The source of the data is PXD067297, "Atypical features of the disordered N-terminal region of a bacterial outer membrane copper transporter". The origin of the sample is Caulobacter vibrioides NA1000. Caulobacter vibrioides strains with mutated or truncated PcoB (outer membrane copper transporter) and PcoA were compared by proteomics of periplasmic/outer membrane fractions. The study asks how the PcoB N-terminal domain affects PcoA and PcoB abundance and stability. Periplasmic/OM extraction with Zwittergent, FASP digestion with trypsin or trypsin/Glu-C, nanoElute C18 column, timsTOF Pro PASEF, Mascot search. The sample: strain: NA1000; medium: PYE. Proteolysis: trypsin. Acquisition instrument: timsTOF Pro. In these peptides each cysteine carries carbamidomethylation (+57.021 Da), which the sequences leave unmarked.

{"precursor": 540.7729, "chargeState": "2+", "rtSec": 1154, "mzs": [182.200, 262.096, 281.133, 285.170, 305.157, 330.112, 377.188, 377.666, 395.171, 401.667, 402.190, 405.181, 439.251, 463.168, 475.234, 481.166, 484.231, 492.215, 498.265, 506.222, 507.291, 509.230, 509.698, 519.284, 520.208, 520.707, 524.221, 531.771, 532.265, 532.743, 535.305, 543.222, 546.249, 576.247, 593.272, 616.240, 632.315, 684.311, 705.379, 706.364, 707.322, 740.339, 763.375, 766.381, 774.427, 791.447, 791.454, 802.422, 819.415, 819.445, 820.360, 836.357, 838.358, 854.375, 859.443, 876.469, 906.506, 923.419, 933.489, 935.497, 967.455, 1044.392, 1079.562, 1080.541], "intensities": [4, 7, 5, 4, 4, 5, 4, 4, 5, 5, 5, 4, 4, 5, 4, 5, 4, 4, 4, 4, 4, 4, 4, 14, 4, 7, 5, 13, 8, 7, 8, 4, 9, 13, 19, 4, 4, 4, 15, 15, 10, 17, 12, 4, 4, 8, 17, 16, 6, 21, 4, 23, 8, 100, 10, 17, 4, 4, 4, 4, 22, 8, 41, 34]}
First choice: IINGHNGIGGE
Match confidence: confident, 99%
Modified residues: none
Precursor mass error: -4.4 ppm
Backbone bonds with an ion: 8 of 10
Protein match: Glucokinase (CCNA_02549, A0A0H3CAT2)
Location: 145-155
Taxon: Caulobacter vibrioides
Residues whose order the peaks leave open: G4-H5, N6-G7
Fragment annotation:
475.234  y10-18^2
484.231  y10^2
531.771  p-18^2
532.265  p-17^2
535.305  b5
546.249  y6
632.315  b6-17
706.364  b7
740.339  y8
791.454  a8
802.422  b8-17
819.445  b8
836.357  y9-18
854.375  y9
859.443  b9-17
876.469  b9
933.489  b10
967.455  y10
1080.541  p